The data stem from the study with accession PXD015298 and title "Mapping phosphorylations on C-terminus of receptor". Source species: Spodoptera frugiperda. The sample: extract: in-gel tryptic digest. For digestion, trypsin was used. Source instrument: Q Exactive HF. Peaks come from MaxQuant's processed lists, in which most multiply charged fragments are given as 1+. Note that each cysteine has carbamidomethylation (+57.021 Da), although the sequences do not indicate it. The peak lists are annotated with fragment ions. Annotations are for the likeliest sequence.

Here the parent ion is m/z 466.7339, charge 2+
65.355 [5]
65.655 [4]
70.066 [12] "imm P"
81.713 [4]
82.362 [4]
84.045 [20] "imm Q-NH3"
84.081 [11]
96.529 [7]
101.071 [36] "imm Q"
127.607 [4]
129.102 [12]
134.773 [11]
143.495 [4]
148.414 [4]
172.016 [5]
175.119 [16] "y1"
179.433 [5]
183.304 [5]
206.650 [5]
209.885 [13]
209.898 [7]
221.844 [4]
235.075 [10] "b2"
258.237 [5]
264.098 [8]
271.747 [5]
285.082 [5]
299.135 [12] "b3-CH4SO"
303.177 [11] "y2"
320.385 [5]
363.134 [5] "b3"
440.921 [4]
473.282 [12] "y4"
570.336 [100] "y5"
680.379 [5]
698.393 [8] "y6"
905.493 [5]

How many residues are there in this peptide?
Peptide length = 8 residues.

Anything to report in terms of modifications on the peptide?
Yes, the peptide has oxidation on M1.

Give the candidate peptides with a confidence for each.
1. M[Oxidation]SQPAVQR | 0.99